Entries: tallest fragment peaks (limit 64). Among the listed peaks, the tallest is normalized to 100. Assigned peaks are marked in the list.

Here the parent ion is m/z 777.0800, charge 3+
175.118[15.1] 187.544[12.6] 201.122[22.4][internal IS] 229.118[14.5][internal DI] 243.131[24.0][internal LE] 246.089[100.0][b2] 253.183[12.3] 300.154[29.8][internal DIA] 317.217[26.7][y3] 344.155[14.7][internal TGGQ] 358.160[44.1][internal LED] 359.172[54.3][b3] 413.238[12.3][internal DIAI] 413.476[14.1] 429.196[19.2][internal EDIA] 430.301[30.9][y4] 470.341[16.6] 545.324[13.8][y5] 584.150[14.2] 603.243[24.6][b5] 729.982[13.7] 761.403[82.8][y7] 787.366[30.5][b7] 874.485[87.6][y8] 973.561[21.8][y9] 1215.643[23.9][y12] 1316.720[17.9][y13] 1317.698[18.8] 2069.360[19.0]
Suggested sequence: (carb)-AMLEDIAILTGGQVISEDLGIK (highly likely)
Elemental formula: C101H173N25O35S
Precursor error: -2.8 ppm
Share of listed intensity explained: 84%
Cleavages seen: 12 of 21
From protein: Chaperonin GroEL (groEL, A0A0K2G9S5)
Residues: 286-307
Species: Nitrospira moscoviensis

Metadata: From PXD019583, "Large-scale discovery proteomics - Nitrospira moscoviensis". Taxonomy: Nitrospira moscoviensis. The enzyme used for digestion was trypsin. Data acquired on Q Exactive.